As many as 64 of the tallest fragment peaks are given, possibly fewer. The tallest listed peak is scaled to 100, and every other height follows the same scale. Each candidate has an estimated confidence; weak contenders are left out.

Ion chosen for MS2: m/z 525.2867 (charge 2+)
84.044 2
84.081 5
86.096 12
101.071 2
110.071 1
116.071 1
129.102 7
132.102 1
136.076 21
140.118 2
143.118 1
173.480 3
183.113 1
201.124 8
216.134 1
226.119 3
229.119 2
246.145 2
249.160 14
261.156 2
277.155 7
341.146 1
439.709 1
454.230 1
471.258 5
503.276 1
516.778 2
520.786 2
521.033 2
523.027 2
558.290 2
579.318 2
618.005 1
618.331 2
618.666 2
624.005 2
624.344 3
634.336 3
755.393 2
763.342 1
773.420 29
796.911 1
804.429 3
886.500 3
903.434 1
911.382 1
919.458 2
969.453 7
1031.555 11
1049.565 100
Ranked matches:
  YLSKSPQNL	0.99
Modifications: none | Molecular formula: C47H76N12O15 | Calculated monoisotopic mass: 1048.5553 Da | Precursor mass error: +3.4 ppm | Intensity explained: 73% | Bond coverage: 6 of 8 | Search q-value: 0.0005 | Source protein: Zinc finger MYM-type protein 2 (ZMYM2, Q9UBW7) | Position in protein: 1310-1318 | Precursor neutral mass: 1048.559 Da | Order not shown by the fragments: S3-K4, P6-Q7
Annotation: 84.044: imm(Q-NH3); 84.081: imm(K-NH3); 86.096: imm(L/I); 101.071: imm(Q); 132.102: y1; 136.076: imm(Y); 229.119: y2-NH3; 246.145: y2; 249.160: a2; 277.155: b2; 454.230: y4-NH3; 471.258: y4; 516.778: precursor-NH3++; 558.290: y5; 579.318: b5; 773.420: y7; 804.429: b7; 886.500: y8; 1049.565: precursor

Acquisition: The sample comes from Homo sapiens. The sample: run type: fraction series; strain: SK-N-MC expressing HLA-A*02:01; material: cells; health: Ewing sarcoma; treatment: untreated; extract: HLA class I peptides (bb7.2 immunoprecipitation); fraction: 3. Keep in mind that nobody digested this sample with a protease before measuring it. Data were collected on Orbitrap Fusion.